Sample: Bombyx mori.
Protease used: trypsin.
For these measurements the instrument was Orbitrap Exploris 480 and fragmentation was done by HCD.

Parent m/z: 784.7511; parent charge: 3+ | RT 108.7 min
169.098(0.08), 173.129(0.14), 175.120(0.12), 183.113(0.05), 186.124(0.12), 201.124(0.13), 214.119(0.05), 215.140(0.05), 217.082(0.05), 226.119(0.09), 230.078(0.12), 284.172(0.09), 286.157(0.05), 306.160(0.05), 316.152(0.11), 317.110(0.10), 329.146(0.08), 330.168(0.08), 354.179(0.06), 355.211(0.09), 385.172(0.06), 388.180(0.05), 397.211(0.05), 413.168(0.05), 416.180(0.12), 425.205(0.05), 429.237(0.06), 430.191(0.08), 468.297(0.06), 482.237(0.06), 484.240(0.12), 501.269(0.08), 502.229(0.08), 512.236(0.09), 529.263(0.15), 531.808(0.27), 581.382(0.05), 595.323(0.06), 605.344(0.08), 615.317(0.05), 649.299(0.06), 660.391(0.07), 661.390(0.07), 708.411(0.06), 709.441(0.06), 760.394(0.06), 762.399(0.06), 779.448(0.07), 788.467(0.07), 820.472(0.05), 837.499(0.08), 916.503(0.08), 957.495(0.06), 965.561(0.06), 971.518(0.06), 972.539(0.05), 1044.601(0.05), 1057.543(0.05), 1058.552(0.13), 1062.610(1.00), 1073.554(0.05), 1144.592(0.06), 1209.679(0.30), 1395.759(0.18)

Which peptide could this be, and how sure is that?
LSDNVITDVWFPQQQLLAHK
Match confidence: 0.99

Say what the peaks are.
173.129 (a2); 183.113 (b2-18); 186.124 (int NV-28); 201.124 (b2); 214.119 (int NV); 215.140 (int IT); 217.082 (int TD); 226.119 (int PQ); 230.078 (int DN); 284.172 (y2); 286.157 (int VW); 316.152 (b3); 317.110 (int SDN); 329.146 (int DNV); 330.168 (int ITD); 354.179 (int PQQ); 355.211 (y3); 413.168 (b4-17); 416.180 (int SDNV); 429.237 (int VITD); 430.191 (b4); 468.297 (y4); 482.237 (int PQQQ); 501.269 (a5); 502.229 (int TDVW); 512.236 (b5-17); 529.263 (b5); 531.808 (y9^2+); 581.382 (y5); 595.323 (int PQQQL); 605.344 (y10^2+); 708.411 (int PQQQLL); 709.441 (y6); 820.472 (y7-17); 837.499 (y7); 957.495 (b9); 965.561 (y8); 1062.610 (y9); 1209.679 (y10); 1395.759 (y11)